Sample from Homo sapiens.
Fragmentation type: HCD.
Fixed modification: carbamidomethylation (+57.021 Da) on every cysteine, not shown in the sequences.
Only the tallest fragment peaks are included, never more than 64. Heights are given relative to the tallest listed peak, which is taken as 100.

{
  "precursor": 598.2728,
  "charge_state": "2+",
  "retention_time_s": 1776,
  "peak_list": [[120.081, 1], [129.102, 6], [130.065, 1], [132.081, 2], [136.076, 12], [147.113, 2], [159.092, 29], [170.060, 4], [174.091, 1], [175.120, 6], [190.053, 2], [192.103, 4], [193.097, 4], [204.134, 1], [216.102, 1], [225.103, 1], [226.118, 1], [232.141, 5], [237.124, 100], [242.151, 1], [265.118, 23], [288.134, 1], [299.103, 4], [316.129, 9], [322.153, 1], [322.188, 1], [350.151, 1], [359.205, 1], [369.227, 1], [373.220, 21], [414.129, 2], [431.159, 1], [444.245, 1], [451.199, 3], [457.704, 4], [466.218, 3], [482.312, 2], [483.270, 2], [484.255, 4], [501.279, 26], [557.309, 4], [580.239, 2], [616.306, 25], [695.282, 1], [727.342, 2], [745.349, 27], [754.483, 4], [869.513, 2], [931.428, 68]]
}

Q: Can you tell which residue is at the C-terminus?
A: Arginine, R.

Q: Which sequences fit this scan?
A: TYWEDQPTR (almost certain)

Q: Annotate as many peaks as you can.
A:
a2: 237.12
y7: 931.43
Imm-W: 159.09
y6: 745.35
y4: 501.28
y5: 616.31
b2: 265.12
y3: 373.22
Imm-Y: 136.08
int WE: 316.13
y1: 175.12
y4-NH3: 484.26
y7-NH3++: 457.70
b3: 451.20
y7++: 466.22
y6-H2O: 727.34
y4-H2O: 483.27
b4: 580.24
int QP: 226.12
int YW: 350.15
int WED: 431.16
int YW-CO: 322.15
int WE-CO: 288.13

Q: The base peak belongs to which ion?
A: m/z 237.124 = a2; the first 2 residues (TY), charge 1+, minus CO.

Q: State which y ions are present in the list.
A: y1, y3, y4, y5, y6 and y7.

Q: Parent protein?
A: Thrombospondin-2 (THBS2, P35442), residues 1048 to 1056.

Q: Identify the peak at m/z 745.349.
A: Identity of m/z 745.349: y6 - the last 6 residues (EDQPTR), charge 1+.